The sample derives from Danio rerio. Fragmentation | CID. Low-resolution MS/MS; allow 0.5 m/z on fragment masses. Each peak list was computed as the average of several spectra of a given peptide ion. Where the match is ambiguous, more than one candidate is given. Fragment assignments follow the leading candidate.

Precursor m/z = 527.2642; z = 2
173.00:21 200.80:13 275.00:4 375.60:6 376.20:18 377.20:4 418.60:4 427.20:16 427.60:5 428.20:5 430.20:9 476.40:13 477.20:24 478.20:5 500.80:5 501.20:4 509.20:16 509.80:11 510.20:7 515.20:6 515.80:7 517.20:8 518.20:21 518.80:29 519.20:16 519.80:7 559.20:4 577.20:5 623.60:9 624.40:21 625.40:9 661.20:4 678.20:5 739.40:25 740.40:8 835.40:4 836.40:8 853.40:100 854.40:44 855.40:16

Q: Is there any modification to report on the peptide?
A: No reportable modification.

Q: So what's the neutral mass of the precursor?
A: With 1.00728 as the proton mass, (m/z − 1.00728) × 2 = 1052.514 Da.

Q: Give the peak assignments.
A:
- 376.20: y3 +TQK
- 477.20: y4 +T
- 624.40: y5 +F
- 739.40: y6 +D
- 853.40: y7 +N
- 427.20: y7^2+
- 430.20: b4
- 577.20: b5 +F
- 678.20: b6 +T
- 835.40: y7-18
- 836.40: y7-17
- 559.20: b5-18
- 661.20: b6-17
- 173.00: a2
- 518.20: p-18^2+
- 377.20: y3 M+1
- 478.20: y4 M+1
- 625.40: y5 M+1
- 740.40: y6 M+1
- 854.40: y7 M+1

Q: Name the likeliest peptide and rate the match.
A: SLNDFTTQK
P(correct): 0.99

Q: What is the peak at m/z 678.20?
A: m/z: 678.20 | Ion: b6 | Description: the first 6 residues (SLNDFT), charge 1+

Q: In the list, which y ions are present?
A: y3, y4, y5, y6 and y7.

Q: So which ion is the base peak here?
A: Peak at m/z 853.40, assigned y7: the last 7 residues (NDFTTQK), charge 1+.

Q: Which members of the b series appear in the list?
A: b4, b5 and b6.